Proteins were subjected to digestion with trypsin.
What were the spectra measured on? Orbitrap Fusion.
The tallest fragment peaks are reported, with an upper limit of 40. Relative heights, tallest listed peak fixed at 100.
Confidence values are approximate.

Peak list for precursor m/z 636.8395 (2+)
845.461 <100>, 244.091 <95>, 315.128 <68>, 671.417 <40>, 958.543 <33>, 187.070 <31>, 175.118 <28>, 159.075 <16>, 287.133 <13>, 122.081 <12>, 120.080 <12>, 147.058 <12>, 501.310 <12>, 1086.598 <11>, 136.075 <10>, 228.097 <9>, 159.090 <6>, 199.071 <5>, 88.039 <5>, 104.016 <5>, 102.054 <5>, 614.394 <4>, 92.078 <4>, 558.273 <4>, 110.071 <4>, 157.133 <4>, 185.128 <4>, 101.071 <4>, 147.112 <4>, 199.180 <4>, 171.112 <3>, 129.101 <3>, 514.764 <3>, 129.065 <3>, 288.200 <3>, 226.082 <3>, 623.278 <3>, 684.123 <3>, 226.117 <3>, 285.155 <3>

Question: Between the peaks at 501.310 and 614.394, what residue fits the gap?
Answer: The spacing comes out at 113.084. That corresponds to leucine or isoleucine (L/I), residue mass 113.084.

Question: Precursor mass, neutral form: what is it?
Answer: Neutral mass: 1271.664 Da; formula: (m/z − 1.00728) × 2.

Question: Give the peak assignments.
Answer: 88.039 = a1 | 101.071 = int AG-CO | 129.065 = int AG | 157.133 = int AI-CO | 159.075 = a2 | 171.112 = int GL | 175.118 = y1 | 185.128 = int AI | 187.070 = b2 | 226.082 = b3-H2O | 244.091 = b3 | 285.155 = int GLN | 287.133 = a4 | 288.200 = y2 | 315.128 = b4 | 501.310 = y4 | 614.394 = y5 | 671.417 = y6 | 845.461 = y7 | 958.543 = y8 | 1086.598 = y10

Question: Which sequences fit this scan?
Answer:
1. DAGAIC[Propionamide]GLNVLR 0.90

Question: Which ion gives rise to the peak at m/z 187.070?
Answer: It is b2 at m/z 187.070: the first 2 residues (DA), charge 1+.